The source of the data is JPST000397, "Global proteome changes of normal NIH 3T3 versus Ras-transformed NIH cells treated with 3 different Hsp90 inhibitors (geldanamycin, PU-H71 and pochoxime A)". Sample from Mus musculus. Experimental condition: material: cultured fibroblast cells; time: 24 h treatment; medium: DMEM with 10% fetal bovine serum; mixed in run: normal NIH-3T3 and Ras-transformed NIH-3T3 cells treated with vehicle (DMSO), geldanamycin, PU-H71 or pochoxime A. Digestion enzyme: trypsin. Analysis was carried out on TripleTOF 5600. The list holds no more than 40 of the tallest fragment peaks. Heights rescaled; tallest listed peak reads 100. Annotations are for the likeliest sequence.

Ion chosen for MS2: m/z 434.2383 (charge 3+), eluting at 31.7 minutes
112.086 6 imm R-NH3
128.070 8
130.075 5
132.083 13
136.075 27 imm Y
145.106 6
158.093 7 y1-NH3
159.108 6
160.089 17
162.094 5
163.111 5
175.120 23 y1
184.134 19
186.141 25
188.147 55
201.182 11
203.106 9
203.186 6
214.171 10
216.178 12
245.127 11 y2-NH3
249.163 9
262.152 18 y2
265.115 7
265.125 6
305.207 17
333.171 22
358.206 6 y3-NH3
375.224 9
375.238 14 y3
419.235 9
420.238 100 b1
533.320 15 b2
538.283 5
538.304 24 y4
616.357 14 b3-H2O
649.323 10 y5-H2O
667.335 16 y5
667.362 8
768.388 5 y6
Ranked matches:
  [iTRAQ8plex]-DLTEYLSR 99%
Elemental formula: C50[13C]7H93N14[15N]O19; Calculated mass: 1299.6977 Da; Error: -3.6 ppm; Explained intensity: 49%; Bonds covered: 7 of 7; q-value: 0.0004; Residues whose order the peaks leave open: none